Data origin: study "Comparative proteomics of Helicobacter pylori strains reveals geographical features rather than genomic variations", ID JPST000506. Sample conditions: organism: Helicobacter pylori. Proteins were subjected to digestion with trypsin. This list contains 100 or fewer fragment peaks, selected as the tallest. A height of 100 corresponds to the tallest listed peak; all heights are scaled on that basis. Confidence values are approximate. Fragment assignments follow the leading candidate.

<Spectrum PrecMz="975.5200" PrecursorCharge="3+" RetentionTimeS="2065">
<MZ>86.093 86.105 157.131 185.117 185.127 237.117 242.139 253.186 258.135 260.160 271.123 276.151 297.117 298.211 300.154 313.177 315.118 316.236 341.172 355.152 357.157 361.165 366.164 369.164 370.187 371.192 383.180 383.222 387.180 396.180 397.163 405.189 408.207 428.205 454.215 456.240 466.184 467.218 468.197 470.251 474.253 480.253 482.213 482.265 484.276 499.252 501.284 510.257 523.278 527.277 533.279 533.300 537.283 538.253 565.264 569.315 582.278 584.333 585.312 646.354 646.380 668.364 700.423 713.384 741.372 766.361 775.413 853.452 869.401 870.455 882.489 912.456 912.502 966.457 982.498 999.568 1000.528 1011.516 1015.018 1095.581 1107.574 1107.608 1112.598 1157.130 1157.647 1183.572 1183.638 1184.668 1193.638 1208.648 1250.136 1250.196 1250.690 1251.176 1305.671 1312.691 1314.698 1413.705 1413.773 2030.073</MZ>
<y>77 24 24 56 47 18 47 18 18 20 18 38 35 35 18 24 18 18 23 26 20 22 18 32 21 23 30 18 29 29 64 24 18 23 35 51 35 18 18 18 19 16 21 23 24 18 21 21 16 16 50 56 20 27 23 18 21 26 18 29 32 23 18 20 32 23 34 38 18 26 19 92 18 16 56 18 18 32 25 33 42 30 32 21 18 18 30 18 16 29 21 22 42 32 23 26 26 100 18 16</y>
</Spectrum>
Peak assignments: y_2 +EK at 276.151 | y_4 +KE at 533.300 | y_5 +I at 646.380 | y_6 +E at 775.413 | y_9 +TVH at 1112.598 | y_10 +A at 1183.638 | y_11 +E at 1312.691 | y_12 +T at 1413.705 | y_20++ at 1107.608 | y_21++ +V at 1157.130 | b_2 +IA at 185.127 | b_3 +L at 298.211 | b_12 at 1184.668 | y_3-H2O at 387.180 | y_9-NH3 at 1095.581 | y_24-NH3++ at 1305.671 | b_5-H2O at 523.278 | a_2 at 157.131
Putative peptide: IALQN(deam)AVSVSSLLLTTEATVHEIKEEK (0.45); else IALQNAVSVSSLLLTTEATVHEIKEEK picked at isotope +1 (0.35); else IALQ(deam)NAVSVSSLLLTTEATVHEIKEEK (0.15)
Protein match: Chaperonin GroEL (groEL, P42383)
Organism: Helicobacter pylori